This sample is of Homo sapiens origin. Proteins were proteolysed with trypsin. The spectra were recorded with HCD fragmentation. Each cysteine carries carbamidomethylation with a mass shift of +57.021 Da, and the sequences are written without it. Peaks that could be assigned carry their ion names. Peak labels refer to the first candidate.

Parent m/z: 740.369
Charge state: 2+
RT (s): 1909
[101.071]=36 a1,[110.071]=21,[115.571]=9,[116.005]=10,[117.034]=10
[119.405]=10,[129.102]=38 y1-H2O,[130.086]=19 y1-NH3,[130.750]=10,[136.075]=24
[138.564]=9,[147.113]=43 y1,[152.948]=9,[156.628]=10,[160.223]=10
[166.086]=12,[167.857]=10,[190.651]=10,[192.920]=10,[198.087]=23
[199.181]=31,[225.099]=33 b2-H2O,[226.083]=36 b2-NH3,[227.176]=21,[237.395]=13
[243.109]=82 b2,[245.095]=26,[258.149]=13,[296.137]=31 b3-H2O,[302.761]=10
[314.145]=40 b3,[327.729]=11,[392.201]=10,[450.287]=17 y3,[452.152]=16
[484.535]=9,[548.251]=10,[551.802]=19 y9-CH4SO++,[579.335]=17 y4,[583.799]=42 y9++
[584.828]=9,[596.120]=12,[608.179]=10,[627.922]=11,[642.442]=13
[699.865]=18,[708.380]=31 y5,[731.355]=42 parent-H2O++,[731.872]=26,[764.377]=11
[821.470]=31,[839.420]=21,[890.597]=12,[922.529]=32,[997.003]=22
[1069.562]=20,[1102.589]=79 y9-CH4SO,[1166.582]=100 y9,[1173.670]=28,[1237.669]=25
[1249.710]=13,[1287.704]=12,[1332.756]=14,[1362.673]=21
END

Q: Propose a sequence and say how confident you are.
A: QNAPM(+15.99)TLEEFRK (99%)

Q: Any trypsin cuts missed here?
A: n = 1; after R11.

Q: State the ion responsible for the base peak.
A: The ion at m/z 1166.582 is y9, corresponding to the last 9 residues (PMTLEEFRK), charge 1+.